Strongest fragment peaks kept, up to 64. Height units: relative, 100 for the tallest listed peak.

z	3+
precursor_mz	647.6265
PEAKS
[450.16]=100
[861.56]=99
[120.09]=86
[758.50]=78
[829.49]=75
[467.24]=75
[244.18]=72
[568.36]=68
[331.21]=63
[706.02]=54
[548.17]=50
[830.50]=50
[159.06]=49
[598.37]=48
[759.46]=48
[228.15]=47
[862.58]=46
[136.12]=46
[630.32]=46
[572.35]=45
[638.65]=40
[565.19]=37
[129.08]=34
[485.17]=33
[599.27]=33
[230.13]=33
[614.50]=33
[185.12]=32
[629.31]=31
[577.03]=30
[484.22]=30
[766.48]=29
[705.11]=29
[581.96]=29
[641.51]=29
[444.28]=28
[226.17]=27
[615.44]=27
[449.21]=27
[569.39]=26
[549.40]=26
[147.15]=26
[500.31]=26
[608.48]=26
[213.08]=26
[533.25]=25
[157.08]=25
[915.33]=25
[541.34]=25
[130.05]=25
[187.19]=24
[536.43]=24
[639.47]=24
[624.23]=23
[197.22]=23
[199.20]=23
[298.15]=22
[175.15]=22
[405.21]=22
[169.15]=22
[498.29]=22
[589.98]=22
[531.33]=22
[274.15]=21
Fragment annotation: 147.15 is y1; 244.18 is y2; 331.21 is y3; 444.28 is y4; 572.35 is y5; 758.50 is y6; 829.49 is y7; 129.08 is y1-H2O; 226.17 is y2-H2O; 157.08 is b2-H3PO4; 484.22 is b5-H3PO4; 498.29 is b10-H2O++; 159.06 is imm W; 759.46 is y6 isotope; 830.50 is y7 isotope
Rank 1: SS(+79.97)PETGTTGDVAWQISPK (confidence 0.35); SSPETGTT(+79.97)GDVAWQISPK (confidence 0.25); SSPET(+79.97)GTTGDVAWQISPK (confidence 0.15); SSPETGT(+79.97)TGDVAWQISPK (confidence 0.15)
Protein match: Protein prune homolog 2 (PRUNE2, Q8WUY3)
Observed mass: 1939.858 Da

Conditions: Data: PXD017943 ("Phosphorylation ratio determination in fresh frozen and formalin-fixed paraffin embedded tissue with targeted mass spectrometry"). The sample material stems from Homo sapiens. MS used: Orbitrap Fusion Lumos. MS2 resolution: low (0.5 m/z tolerance).